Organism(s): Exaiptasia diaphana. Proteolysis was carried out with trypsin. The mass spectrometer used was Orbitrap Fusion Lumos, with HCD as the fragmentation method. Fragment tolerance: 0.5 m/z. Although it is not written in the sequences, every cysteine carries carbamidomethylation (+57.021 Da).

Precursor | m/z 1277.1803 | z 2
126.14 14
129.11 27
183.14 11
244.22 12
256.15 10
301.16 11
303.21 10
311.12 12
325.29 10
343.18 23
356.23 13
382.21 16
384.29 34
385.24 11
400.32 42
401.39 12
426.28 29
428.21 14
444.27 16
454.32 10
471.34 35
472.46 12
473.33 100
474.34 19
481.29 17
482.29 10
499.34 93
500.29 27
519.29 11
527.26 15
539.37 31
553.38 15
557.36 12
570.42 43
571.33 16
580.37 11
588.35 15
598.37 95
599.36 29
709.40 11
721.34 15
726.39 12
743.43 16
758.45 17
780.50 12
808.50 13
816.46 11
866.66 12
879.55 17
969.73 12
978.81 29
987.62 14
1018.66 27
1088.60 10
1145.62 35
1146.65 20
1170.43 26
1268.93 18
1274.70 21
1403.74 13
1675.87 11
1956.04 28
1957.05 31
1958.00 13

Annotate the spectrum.
y5 at 473.33, b6 at 598.37, b5 at 499.34, a6 at 570.42, b4 at 400.32, a5 at 471.34, y12 at 1145.62, y20 M+1 at 1957.05, y20²⁺ at 978.81, b6 M+1 at 599.36, y20 at 1956.04, b5 M+1 at 500.29, y24²⁺ at 1170.43, b3 at 343.18, y13 at 1274.70, y12 M+1 at 1146.65, y5 M+1 at 474.34, b5-H2O at 481.29, b9 at 879.55, y8 at 758.45, b4-H2O at 382.21, y6 at 588.35, y10 at 987.62, b8 at 808.50, y14 at 1403.74, b4 M+1 at 401.39, a8 at 780.50, b6-H2O at 580.37, b3-H2O at 325.29, y3 at 303.21, y11 at 1088.60

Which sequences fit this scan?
{"VDKGVVPLAGTLEEGTTQGLDGLAGR": 0.99}

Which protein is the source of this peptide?
Fructose-bisphosphate aldolase (A0A913WT73), residues 106 to 131.

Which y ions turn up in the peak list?
y3, y5, y6, y8, y10, y11, y12, y13, y14, y20 and y24.

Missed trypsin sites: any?
1: after K3.

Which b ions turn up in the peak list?
b3, b4, b5, b6, b8 and b9.